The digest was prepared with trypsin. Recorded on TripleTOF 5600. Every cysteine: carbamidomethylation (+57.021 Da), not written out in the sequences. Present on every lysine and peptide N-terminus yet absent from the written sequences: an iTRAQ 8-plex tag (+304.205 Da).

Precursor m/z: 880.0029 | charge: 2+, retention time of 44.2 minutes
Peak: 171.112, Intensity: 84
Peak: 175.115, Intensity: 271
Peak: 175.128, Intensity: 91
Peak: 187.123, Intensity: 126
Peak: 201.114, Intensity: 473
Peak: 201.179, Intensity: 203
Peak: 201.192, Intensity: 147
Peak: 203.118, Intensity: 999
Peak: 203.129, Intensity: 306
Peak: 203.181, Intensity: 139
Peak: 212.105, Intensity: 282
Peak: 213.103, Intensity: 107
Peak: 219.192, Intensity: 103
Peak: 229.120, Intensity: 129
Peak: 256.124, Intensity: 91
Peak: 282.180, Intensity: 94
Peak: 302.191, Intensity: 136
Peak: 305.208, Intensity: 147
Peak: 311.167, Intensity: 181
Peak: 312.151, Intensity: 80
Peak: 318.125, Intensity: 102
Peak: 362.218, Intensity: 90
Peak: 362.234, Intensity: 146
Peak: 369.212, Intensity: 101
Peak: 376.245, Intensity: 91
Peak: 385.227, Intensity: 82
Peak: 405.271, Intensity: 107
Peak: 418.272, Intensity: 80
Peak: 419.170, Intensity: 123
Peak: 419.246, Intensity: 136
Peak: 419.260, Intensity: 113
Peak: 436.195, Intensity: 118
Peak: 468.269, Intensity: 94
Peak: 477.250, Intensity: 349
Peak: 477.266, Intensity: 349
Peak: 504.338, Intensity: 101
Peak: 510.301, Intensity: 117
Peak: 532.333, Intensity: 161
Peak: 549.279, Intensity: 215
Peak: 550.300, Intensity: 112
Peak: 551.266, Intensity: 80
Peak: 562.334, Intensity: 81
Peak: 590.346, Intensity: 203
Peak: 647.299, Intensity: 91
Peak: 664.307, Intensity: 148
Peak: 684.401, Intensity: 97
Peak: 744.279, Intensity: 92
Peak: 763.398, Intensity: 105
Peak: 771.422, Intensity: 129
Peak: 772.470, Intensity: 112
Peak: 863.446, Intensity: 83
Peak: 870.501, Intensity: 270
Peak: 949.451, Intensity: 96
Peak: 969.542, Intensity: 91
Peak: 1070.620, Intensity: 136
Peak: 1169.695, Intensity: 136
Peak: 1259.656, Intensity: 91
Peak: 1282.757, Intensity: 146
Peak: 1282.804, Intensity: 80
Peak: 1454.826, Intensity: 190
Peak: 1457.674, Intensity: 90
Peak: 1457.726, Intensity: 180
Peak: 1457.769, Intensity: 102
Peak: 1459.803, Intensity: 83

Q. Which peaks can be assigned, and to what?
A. b1 362.234 | y3-H2O 385.227 | b2 477.266 | b3 590.346 | y6 684.401 | y7 771.422 | y8 870.501 | y10 1070.620 | y11 1169.695 | y12 1282.757

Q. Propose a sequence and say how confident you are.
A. GDIVTVVSPALLDR - 0.99